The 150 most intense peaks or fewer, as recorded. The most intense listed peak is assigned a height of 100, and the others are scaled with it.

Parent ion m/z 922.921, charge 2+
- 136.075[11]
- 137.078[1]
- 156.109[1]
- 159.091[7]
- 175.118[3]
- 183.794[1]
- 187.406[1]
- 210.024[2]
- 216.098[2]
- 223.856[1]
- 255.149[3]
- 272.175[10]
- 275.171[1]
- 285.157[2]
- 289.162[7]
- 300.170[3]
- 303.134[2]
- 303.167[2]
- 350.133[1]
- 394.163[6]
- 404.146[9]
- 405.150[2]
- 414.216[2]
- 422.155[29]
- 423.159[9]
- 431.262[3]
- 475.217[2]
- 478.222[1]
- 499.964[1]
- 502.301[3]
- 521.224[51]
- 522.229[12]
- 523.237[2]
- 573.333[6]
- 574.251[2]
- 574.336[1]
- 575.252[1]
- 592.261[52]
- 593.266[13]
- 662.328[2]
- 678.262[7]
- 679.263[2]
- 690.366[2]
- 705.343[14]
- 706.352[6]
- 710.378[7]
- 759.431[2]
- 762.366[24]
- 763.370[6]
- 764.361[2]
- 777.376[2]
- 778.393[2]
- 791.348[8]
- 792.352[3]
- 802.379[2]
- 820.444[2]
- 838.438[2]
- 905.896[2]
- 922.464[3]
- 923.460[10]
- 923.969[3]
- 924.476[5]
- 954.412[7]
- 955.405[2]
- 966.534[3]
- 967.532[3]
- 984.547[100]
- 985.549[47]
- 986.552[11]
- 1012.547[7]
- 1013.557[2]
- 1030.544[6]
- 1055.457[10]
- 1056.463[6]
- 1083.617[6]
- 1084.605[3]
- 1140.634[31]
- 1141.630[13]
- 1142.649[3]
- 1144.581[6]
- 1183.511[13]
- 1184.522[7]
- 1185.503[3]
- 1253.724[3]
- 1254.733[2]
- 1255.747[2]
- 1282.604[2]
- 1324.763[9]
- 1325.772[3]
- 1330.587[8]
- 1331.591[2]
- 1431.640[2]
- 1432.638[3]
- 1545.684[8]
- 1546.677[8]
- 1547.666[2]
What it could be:
1. WLNTFQTYLNC[Carbamidomethyl]DNR: near certain
Share of listed intensity explained: 27%; Backbone bonds with an ion: 10 of 13; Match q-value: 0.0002; Stretches of unproven order: W1-L2, N10-D12
Assigned peaks: immonium Y (136.075); immonium Y isotope (137.078); immonium W (159.091); y1 (175.118); a2 (272.175); y2 (289.162); b2 (300.170); b3 (414.216); y9++ (592.261); b5 (662.328); y5 (678.262); y5 isotope (679.263); y6 (791.348); y6 isotope (792.352); y7 (954.412); y8 (1055.457); y8 isotope (1056.463); y9 (1183.511); y9 isotope (1184.522); y10 (1330.587); y10 isotope (1331.591); y11 (1431.640); y11 isotope (1432.638); y12 (1545.684); y12 isotope (1546.677)

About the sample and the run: The origin of the sample is Synechocystis sp. PCC 6803 substr. GT-S. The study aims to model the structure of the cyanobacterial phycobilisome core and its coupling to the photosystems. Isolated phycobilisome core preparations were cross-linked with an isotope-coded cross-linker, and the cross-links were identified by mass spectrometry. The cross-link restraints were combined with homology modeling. Sample details: treatment: BS3 chemical cross-linking. Proteins were digested with trypsin. Acquisition was done on Q Exactive HF.